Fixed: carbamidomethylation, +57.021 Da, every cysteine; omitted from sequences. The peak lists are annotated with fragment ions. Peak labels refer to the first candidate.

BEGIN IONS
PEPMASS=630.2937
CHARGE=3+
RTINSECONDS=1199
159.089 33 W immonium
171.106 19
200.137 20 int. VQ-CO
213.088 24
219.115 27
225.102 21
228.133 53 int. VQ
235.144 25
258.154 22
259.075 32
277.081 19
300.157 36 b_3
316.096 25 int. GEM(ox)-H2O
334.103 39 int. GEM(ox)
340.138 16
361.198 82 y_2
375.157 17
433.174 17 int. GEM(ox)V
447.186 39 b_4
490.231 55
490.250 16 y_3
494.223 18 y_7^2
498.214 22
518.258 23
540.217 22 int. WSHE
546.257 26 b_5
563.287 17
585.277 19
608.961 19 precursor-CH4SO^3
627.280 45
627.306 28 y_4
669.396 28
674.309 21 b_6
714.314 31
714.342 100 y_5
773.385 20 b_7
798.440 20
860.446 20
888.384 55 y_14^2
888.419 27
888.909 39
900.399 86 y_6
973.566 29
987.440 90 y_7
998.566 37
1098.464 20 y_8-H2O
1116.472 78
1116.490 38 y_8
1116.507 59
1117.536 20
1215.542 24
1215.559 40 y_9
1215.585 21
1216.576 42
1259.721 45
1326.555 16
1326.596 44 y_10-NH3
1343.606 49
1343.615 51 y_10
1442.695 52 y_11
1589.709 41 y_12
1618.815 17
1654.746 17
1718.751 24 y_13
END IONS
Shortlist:
* LGEM(ox)VQVESWSHEWR - almost certain, 99%
Chemical formula: C83H121N23O26S
Calculated mass: 1887.8574 Da
Error: +1.0 ppm

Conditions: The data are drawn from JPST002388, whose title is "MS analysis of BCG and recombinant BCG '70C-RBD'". Sample conditions: organism: Mycobacterium bovis BCG; medium: Sauton medium; extract: SDS-PAGE gel band, in-gel trypsin digest. Enzymatic digestion was performed using trypsin. The experiment used TripleTOF 5600 as its mass spectrometer.